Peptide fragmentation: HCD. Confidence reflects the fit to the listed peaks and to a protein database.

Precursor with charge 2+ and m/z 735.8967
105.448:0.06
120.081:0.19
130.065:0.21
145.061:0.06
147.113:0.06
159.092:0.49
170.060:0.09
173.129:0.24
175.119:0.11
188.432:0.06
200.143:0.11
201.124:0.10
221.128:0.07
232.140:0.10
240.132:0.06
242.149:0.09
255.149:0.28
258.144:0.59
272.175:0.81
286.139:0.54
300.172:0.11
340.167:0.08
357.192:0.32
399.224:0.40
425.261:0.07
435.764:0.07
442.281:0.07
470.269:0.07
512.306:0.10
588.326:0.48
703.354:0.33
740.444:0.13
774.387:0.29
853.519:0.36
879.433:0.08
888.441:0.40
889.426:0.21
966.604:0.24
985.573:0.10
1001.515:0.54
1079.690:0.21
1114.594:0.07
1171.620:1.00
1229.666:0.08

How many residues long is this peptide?
It contains 13 residues.

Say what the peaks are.
175.12 y1
232.14 y2
588.33 y5
703.35 y6
774.39 y7
888.44 y8
1001.52 y9
1114.59 y10
1171.62 y11
300.17 b2
357.19 b3
470.27 b4
272.18 a2
442.28 a4
159.09 immonium W

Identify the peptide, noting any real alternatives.
WLGLLNADGWIGR, 99%